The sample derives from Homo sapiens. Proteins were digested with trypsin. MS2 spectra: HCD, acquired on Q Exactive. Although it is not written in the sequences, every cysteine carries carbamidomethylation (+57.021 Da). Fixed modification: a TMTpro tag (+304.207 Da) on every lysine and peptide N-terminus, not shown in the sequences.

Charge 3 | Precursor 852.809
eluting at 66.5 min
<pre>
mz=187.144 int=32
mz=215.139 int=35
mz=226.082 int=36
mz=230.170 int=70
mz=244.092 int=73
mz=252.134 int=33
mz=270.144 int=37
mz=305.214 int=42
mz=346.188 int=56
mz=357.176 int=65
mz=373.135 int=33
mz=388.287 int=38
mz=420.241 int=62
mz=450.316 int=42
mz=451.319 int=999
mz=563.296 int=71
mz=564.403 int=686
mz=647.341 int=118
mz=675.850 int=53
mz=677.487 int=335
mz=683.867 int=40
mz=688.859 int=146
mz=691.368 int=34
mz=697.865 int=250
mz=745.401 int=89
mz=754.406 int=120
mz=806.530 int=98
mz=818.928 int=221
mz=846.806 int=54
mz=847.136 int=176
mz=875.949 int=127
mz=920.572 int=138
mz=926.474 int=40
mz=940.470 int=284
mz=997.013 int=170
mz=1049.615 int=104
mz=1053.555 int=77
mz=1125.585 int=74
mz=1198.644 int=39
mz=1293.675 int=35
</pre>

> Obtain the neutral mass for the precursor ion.
Neutral mass: 2555.405 Da; formula: (m/z − 1.00728) × 3.

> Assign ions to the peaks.
451.319 y1 +K | 564.403 y2 +I | 677.487 y3 +L | 806.530 y4 +E | 920.572 y5 +N | 1049.615 y6 +E | 420.241 b1 +D | 691.368 b3 +RD | 346.188 b3^2+ | 1125.585 b7 | 563.296 b7^2+ | 1293.675 b9 +PA | 647.341 b9^2+ | 697.865 b10^2+ +T | 754.406 b11^2+ +I | 818.928 b12^2+ +E | 875.949 b13^2+ +N | 940.470 b14^2+ +E | 997.013 b15^2+ +L | 1053.555 b16^2+ +I | 688.859 b10-H2O^2+ | 745.401 b11-H2O^2+ | 846.806 precursor-H2O^3+ | 847.136 precursor-NH3^3+ | 187.144 int(TI-CO) | 215.139 int(TI) | 226.082 int(EN-H2O) | 244.092 int(EN) | 252.134 int(PAT-H2O) | 270.144 int(PAT) | 357.176 int(IEN) | 373.135 int(ENE) | 305.214 tag ion

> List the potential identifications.
DRDVTFSPATIENELIK (confidence 99%)

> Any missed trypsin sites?
The number of missed sites is 1: after R2.

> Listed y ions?
y1, y2, y3, y4, y5 and y6.

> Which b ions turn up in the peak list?
b1, b3, b7, b9, b10, b11, b12, b13, b14, b15 and b16.